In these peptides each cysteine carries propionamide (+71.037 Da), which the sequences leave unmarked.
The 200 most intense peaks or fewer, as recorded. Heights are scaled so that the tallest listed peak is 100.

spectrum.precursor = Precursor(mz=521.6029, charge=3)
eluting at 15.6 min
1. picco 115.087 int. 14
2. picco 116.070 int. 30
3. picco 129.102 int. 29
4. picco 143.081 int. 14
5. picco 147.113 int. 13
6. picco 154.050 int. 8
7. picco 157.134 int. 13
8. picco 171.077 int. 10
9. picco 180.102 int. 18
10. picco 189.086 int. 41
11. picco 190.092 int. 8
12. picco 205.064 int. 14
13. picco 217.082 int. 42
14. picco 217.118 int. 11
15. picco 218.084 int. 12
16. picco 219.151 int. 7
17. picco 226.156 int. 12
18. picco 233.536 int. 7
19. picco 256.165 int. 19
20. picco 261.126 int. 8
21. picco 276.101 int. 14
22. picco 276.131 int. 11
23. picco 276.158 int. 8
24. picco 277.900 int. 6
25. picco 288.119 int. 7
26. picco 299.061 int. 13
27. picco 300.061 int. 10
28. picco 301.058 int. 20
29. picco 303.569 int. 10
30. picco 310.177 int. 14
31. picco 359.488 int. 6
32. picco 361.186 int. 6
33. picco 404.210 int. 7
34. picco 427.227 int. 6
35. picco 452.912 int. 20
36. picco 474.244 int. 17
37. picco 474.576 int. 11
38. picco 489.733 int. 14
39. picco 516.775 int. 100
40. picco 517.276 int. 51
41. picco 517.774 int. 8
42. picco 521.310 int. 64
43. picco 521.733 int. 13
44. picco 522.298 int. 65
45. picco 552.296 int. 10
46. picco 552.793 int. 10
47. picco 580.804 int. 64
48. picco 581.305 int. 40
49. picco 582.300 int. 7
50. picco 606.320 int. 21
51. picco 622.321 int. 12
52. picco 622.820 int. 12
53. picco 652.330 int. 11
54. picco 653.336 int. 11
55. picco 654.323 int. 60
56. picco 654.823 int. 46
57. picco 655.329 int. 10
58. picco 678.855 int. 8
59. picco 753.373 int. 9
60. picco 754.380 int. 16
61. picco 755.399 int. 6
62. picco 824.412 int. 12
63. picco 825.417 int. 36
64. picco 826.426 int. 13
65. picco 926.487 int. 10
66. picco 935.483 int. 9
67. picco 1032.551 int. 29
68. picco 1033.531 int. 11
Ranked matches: {"AAIM[Oxidation]GAPGSGKGTVSSR": "90%"}
Mods: oxidation on M4; Molecular formula: C63H111N21O23S; Calculated mass: 1561.7882 Da; Intensity explained: 44%; Bonds covered: 7 of 16; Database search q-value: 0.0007; Measured neutral mass: 1561.787 Da
Peak labels: 115.087 (a2+), 143.081 (b2+), 256.165 (b3+), 276.101 (int(M[Oxidation]GA)), 427.227 (int(PGSGK)), 474.244 (y15+++), 474.576 (y15+++ iso1), 516.775 (y11++), 517.276 (y11++ iso1), 517.774 (y11++ iso2), 552.296 (y12++), 552.793 (y12++ iso1), 580.804 (y13++), 581.305 (y13++ iso1), 606.320 (y6+), 622.321 (y14-CH4SO++), 622.820 (y14-CH4SO++ iso1), 654.323 (y14++), 654.823 (y14++ iso1), 655.329 (y14++ iso2), 935.483 (y10+), 1032.551 (y11+)
Looks chimeric with: SEATAAAEYK (2+), giving 147.113 (y1+), 217.082 (b2+), 288.119 (b3+), 310.177 (y2+), 652.330 (y6+), 753.373 (y7+), 824.412 (y8+)

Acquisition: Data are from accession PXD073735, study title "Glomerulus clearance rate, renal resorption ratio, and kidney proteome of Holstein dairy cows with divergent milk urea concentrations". The specimen is from Bos taurus. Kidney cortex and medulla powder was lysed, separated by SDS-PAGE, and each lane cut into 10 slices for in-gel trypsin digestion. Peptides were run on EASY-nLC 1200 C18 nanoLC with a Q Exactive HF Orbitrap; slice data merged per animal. Conditions of this sample: strain: German Holstein; material: kidney cortex and medulla; medium: total mixed ration, 15% crude protein. The proteins had been digested by trypsin. The data come from Q Exactive HF.